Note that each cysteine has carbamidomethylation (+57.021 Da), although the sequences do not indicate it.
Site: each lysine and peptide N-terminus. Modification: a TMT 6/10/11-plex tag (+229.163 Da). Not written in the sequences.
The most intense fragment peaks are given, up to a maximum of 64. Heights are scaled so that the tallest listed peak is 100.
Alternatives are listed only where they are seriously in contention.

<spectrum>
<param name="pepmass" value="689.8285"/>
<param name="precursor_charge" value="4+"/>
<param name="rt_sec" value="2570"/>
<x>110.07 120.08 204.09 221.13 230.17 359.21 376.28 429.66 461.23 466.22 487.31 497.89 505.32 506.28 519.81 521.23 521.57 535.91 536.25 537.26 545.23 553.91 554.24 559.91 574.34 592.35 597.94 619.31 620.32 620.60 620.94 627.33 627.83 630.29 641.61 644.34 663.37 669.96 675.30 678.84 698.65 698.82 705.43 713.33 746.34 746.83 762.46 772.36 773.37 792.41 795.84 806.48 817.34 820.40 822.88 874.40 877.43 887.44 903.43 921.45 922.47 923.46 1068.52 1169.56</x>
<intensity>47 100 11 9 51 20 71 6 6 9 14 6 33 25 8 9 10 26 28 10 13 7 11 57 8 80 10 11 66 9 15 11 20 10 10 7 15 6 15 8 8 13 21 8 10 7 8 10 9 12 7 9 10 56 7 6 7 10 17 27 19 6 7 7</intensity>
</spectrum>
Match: EFNAETFTFHADICTLSEK with a calcium ion in place of two protons (+37.947 Da); the site is not settled
How sure: 0.90
Source protein: Albumin (ALB, P02768)
Taxon: Homo sapiens
Observed mass: 2755.285 Da
Fragment assignments: 376.28: y_1 +K | 505.32: y_2 +E | 592.35: y_3 +S | 705.43: y_4 +L | 806.48: y_5 +T | 359.21: b_1 +E | 506.28: b_2 +F | 620.32: b_3 +N | 820.40: b_5 +AE | 921.45: b_6 +T | 1068.52: b_7 +F | 1169.56: b_8 +T | 487.31: y_2-H2O | 574.34: y_3-H2O | 903.43: b_6-H2O | 792.41: a_5 | 110.07: Imm-H | 120.08: Imm-F | 230.17: cleaved tag

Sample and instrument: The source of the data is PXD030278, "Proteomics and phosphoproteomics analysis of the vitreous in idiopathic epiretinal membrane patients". The specimen is from Homo sapiens. Sample details: material: vitreous humor. Digestion enzyme: trypsin. The instrument was Orbitrap Exploris 480, and the fragmentation method was HCD.